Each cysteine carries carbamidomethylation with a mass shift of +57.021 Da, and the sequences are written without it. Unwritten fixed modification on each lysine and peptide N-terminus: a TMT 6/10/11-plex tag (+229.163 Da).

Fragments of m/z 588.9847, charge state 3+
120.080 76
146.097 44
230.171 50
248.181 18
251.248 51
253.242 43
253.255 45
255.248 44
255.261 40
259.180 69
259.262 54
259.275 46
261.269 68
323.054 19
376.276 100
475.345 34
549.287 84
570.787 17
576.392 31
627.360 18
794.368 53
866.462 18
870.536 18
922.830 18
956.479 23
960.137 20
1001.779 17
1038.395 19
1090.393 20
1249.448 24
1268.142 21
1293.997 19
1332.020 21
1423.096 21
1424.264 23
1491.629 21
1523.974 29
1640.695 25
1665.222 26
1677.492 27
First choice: GFDMNTFFTVK
Confidence in the match: secure, 99%
Theoretical neutral mass: 1763.9322 Da; Error: +0.0 ppm; Matched intensity: 31%; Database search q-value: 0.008; Neutral mass: 1763.932 Da
Peak identities:
120.080,imm(F)
230.171,whole tag
376.276,y_1
475.345,y_2
549.287,b_3
576.392,y_3
794.368,b_5
870.536,y_5

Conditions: Organism(s): Mytilus galloprovincialis. The sample: material: oocytes; multiplexed conditions: seawater control, DMSO 1.5 M, ethylene glycol 1.5 M, each cryoprotectant with flash freezing or monitored slow freezing; fraction: 8. Peptides were produced with trypsin as the protease. Acquisition instrument: LTQ Orbitrap Elite.